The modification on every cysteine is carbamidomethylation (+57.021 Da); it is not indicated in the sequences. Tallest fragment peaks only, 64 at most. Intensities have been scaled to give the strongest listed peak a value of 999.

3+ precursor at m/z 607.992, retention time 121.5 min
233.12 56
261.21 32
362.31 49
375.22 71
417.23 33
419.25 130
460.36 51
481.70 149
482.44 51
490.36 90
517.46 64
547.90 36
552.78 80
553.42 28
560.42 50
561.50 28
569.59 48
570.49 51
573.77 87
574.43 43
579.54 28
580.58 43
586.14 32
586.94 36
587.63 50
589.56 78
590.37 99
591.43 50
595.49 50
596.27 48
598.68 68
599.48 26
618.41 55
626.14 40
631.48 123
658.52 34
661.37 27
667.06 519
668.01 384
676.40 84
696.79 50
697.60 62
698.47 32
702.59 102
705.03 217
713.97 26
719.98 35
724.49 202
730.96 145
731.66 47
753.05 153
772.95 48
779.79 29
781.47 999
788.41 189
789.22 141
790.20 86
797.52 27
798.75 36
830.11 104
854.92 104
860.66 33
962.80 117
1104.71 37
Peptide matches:
#1 LFNIVMPDYAYFGK(+8.01)K(+8.01): near certain, 99%
Modifications: a heavy SILAC label on K14 and a heavy SILAC label on K15; Elemental formula: C76[13C]12H128N14[15N]4O21S; Calculated mass: 1820.9506 Da; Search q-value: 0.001; Protein match: Pantothenate synthetase (panC, A6QK85); Location: 136-150; Taxon: Staphylococcus aureus; Neutral mass: 1820.954 Da; Order taken from the database: I4-V5, P7-A10, Y11-K15
Peak annotations: y5 (658.52); y9 (1104.71); y9(2+) (552.78); y10(2+) (618.41); y12(2+) (724.49); y13(2+) (781.47); y14(2+) (854.92); b2 (261.21); b3 (375.22); b10-18(2+) (573.77); a2 (233.12)

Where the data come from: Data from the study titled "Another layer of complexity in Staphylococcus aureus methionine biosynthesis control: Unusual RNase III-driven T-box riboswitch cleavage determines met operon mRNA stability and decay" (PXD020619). The sample was prepared from Staphylococcus aureus subsp. aureus str. Newman. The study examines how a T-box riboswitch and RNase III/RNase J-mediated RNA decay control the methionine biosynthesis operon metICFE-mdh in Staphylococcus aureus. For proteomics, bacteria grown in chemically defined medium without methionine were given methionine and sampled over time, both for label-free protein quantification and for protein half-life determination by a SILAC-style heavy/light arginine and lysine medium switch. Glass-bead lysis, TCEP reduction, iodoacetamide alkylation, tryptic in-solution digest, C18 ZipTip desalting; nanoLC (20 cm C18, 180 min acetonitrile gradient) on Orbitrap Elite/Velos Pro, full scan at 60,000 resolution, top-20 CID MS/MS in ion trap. Digest: trypsin. Fragmentation technique: CID. The fragment scans are low resolution (about ±0.5 m/z).